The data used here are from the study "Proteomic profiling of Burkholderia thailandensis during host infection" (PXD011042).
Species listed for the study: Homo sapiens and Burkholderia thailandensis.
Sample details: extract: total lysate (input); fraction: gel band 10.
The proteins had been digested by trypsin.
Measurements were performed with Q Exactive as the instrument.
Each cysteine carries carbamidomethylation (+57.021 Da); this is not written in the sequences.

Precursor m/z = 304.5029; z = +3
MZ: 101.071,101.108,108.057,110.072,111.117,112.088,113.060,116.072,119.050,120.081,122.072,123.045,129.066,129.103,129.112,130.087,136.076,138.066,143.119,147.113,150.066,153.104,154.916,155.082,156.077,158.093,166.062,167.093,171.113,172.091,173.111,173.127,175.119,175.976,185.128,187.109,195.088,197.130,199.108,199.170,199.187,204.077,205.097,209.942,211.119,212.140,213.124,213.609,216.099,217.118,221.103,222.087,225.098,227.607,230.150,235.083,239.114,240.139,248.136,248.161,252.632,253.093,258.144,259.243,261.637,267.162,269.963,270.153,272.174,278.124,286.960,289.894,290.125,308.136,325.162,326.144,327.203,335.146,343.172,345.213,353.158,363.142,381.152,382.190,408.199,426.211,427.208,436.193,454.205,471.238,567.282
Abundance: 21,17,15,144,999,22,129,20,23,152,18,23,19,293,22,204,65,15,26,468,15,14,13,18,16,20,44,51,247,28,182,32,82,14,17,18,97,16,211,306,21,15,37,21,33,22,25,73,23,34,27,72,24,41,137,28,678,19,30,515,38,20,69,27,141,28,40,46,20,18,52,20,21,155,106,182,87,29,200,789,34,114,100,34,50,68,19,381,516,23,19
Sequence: THSQIPTK (prob. 99%)
Modified residues: none
Chemical formula: C39H66N12O13
Precursor mass error: -0.4 ppm
Cleavages seen: 6 of 7
Taxon: Burkholderia thailandensis
Observed mass: 910.487 Da
Stretches of unproven order: T1-H2
Identified fragments: y3 = 345.21 | b2 = 239.11 | b4 = 454.21 | y2 = 248.16 | y1 = 147.11 | b4-18 = 436.19 | y1-18 = 129.10 | internal-PT-28 = 171.11 | internal-PT = 199.11 | y1-17 = 130.09 | y3^2 = 173.11 | b3 = 326.14 | b3-18 = 308.14 | H immonium = 110.07 | y2-18 = 230.15 | y3-18 = 327.20 | a4 = 426.21 | b4^2 = 227.61 | internal-HSQ = 353.16 | a2 = 211.12 | internal-HSQ-18 = 335.15 | b2-18 = 221.10 | internal-HS = 225.10 | internal-SQ = 216.10 | Q immonium = 101.07 | y2-17^2 = 116.07 | b5 = 567.28 | K immonium = 101.11